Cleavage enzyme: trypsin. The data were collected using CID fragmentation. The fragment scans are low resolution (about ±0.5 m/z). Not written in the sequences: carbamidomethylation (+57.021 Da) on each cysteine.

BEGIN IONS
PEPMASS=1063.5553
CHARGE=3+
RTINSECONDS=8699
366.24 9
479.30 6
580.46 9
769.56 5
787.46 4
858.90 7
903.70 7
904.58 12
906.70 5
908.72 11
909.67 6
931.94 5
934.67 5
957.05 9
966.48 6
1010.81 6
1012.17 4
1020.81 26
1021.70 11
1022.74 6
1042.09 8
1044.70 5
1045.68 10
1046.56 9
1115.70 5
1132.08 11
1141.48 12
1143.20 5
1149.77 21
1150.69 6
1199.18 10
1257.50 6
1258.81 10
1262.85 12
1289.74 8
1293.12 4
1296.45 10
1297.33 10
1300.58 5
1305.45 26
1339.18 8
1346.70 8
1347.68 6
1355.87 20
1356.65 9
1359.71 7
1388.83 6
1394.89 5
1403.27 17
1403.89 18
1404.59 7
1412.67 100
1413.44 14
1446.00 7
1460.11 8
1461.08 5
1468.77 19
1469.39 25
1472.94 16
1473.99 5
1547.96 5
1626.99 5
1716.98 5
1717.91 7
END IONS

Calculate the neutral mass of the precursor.
Evaluating 3 × (m/z − 1.00728) gives 3187.644 Da.

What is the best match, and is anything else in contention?
GAGLDVYEKEPVTQDNPLLQLDNVTLLPH (prob. 0.99)

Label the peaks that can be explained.
  1412.67 b26(2+)
  1020.81 b19(2+)
  1305.45 b24(2+)
  1149.77 y10
  1355.87 b25(2+)
  1468.77 b27(2+)
  1403.27 b26-H2O(2+)
  1472.94 y13
  1262.85 y11
  1141.48 b21(2+)
  1021.70 y9
  908.72 y8
  1045.68 b10-NH3
  1258.81 b12
  1296.45 b24-H2O(2+)
  957.05 y17-H2O(2+)
  580.46 y5
  366.24 y3
  1460.11 b27-H2O(2+)
  1359.71 b13
  1446.00 y25(2+)
  858.90 b16(2+)
  1150.69 y10+i
  479.30 y4
  1022.74 y9+i
  909.67 y8+i
  1257.50 y22(2+)
  906.70 y16-H2O(2+)
  1473.99 y13+i
  1716.98 b16
  787.46 b8-H2O

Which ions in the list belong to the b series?
b12, b13, b16, b19, b21, b24, b25, b26 and b27.

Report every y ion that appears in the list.
y3, y4, y5, y8, y9, y10, y11, y13, y22 and y25.